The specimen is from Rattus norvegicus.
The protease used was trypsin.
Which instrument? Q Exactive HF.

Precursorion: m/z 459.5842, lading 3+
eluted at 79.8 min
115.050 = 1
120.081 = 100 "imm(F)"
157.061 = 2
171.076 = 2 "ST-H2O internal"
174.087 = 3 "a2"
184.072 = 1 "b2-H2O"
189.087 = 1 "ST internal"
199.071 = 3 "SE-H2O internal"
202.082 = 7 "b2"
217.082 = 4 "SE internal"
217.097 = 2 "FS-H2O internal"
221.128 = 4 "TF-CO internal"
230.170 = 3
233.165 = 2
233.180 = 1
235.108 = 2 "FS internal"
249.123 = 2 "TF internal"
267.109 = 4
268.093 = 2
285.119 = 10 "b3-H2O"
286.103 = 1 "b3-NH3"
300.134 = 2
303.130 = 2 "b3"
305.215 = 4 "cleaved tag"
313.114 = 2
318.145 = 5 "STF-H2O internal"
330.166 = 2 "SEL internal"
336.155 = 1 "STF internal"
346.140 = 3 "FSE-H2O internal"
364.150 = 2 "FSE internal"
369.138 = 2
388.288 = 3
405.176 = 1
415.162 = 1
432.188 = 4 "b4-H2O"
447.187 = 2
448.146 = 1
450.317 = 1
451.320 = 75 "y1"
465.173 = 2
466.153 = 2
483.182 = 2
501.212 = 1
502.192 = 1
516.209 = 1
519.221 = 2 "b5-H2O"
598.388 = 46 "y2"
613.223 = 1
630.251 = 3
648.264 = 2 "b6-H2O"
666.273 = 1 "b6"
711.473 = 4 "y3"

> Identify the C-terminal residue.
K = lysine.

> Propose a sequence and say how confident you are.
NSTFSELFK(tmtpro), probability 99%

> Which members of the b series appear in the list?
b2, b3 and b6.

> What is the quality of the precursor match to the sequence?
theoretical_mz=459.5842; error=0.0 ppm.